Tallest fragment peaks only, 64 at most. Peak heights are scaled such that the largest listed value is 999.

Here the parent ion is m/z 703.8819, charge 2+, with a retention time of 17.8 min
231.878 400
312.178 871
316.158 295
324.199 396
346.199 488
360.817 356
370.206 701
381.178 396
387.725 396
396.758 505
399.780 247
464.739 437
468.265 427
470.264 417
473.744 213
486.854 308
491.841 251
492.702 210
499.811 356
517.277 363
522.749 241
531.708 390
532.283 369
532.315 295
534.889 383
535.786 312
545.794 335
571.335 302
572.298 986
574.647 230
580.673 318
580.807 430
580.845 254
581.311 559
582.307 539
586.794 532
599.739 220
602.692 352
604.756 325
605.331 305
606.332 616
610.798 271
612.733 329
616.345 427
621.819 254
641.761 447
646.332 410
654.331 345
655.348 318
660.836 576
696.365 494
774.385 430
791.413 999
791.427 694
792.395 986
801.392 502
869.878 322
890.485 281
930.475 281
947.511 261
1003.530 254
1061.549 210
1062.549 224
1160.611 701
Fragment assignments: 312.178 y2, 468.265 y4, 605.331 y5, 791.413 y6, 890.485 y7, 947.511 y8, 1061.549 y9, 1160.611 y10, 580.807 y10^2+, 654.331 y11^2+, 517.277 b5, 616.345 b6, 774.385 y6-17, 930.475 y8-17, 572.298 y10-17^2+, 370.206 int VNGV, 581.311 y10^2+ 13C, 1062.549 y9 13C
Matches: {"VFVNGVWHGVHR": 0.99}
Modified residues: none
Formula: C66H95N21O14
Monoisotopic mass: 1405.7367 Da
Precursor error: +8.9 ppm
Protein match: DNA-directed RNA polymerase II subunit RPB2 (RPB2, P08518)
Location: 580-591

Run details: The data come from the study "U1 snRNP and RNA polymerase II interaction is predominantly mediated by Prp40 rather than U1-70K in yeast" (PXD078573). The material is from Saccharomyces cerevisiae. Sample conditions: material: purified pol II–Prp40 FF4-6 complex; extract: size-exclusion enriched crosslinked peptides. Digestion of the proteins employed trypsin. Instrument = timsTOF SCP.